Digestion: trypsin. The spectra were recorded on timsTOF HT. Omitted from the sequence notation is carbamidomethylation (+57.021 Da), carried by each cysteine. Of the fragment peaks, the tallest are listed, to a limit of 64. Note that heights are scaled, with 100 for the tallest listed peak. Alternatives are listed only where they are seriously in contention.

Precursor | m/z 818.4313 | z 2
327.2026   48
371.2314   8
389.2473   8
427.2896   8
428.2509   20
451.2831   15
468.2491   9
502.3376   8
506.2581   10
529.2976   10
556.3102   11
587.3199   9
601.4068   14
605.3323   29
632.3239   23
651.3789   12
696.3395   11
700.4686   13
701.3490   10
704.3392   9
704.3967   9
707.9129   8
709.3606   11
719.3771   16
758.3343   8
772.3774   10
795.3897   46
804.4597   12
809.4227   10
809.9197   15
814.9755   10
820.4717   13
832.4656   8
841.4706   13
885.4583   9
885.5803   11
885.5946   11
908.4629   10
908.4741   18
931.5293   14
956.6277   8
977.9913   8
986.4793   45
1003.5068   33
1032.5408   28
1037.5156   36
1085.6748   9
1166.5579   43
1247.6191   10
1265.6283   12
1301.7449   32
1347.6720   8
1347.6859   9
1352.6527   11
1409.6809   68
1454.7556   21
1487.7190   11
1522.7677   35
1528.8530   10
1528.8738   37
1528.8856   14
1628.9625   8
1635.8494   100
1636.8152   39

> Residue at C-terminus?
K, lysine.

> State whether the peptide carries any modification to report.
No, none.

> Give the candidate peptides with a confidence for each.
IIGSVEELYNEIEK [almost certain]

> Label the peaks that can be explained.
371.2314 b4+, 632.3239 y5+, 696.3395 y12-H2O++, 795.3897 y6+, 809.4227 parent-H2O++, 809.9197 parent-NH3++, 841.4706 b8+, 908.4741 y7+, 1037.5156 y8+, 1166.5579 y9+, 1247.6191 b11+, 1265.6283 y10+, 1352.6527 y11+, 1409.6809 y12+, 1522.7677 y13+, 1635.8494 parent+

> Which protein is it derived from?
Isoleucine--tRNA ligase (ileS, A0A3M7TE46), residues 535 to 548.

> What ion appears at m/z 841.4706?
m/z: 841.4706 | Ion: b8+ | Description: the first 8 residues (IIGSVEEL), charge 1+

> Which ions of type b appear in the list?
b4, b8 and b11.

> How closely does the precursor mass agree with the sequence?
Since the calculated m/z is 818.4274, the error works out to +4.7 ppm.